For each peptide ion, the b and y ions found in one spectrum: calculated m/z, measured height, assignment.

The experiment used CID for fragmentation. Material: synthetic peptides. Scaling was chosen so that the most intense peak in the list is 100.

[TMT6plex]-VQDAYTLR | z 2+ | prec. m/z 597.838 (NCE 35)
175.1190 4 y1
288.2030 2 y2
329.2386 11 b1
389.2507 2 y3
433.7220 1 y7(2+)
457.2972 6 b2
552.3140 3 y4
572.3242 100 b3
623.3511 99 y5
643.3613 10 b4
738.3781 5 y6
806.4246 14 b5
866.4366 18 y7
907.4723 16 b6
1020.5563 15 b7

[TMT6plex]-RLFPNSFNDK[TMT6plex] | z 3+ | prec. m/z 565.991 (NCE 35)
188.6415 1 y1(2+)
193.6393 2 b1(2+)
250.1813 3 b2(2+)
303.1765 1 y3(2+)
323.7155 6 b3(2+)
372.2419 4 b4(2+)
376.2757 54 y1
386.2713 4 b1
420.2267 4 y5(2+)
429.2634 18 b5(2+)
472.7794 29 b6(2+)
491.3027 24 y2
499.3554 3 b2
525.7745 5 y7(2+)
546.3136 17 b7(2+)
599.3087 2 y8(2+)
603.3351 12 b8(2+)
605.3456 48 y3
646.4238 10 b3
660.8485 100 b9(2+)
743.4766 2 b4
752.4140 14 y4
839.4460 8 y5
857.5195 5 b5
944.5515 6 b6
953.4890 2 y6
1050.5417 3 y7
1091.6199 1 b7
1320.6898 1 b9

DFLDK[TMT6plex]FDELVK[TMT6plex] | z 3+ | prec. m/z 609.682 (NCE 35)
263.1026 6 b2
359.2390 2 y4(2+)
376.2757 67 y1
416.7525 1 y5(2+)
424.7394 9 b5(2+)
475.3441 100 y2
490.2867 6 y6(2+)
491.2137 4 b4
498.2736 14 b6(2+)
555.7871 7 b7(2+)
588.4282 31 y3
620.3084 32 b8(2+)
668.9156 10 y7(2+)
676.8504 87 b9(2+)
717.4708 20 y4
726.4291 57 y8(2+)
782.9712 4 y9(2+)
832.4977 12 y5
848.4716 8 b5
979.5662 3 y6
995.5400 4 b6
1110.5669 2 b7
1239.6095 1 b8

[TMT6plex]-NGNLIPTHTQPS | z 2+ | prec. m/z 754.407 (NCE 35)
515.2775 2 b3
538.8062 7 b8(2+)
569.2678 3 y5
589.3300 15 b9(2+)
628.3616 7 b4
653.3593 100 b10(2+)
701.8857 6 b11(2+)
741.4457 43 b5
767.3682 13 y7
880.4523 1 y8
939.5461 6 b7
1076.6050 6 b8
1177.6527 6 b9
1305.7113 1 b10

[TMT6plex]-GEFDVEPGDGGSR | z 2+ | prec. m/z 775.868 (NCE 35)
287.1917 2 b1
376.1939 72 y4
416.2343 10 b2
491.2209 2 y5
563.3027 4 b3
645.2951 80 y7
678.3297 100 b4
873.4061 64 y9
906.4406 79 b6
988.4330 5 y10
1060.5149 2 b8
1135.5015 9 y11
1175.5417 70 b9
1264.5441 2 y12
1376.6167 4 b12

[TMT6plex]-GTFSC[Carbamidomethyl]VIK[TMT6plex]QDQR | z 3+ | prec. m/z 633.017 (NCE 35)
303.1775 19 y2
676.3940 4 b8(2+)
740.4233 3 b9(2+)
782.3704 1 b5
797.9368 100 b10(2+)
861.9661 3 b11(2+)
881.4388 1 b6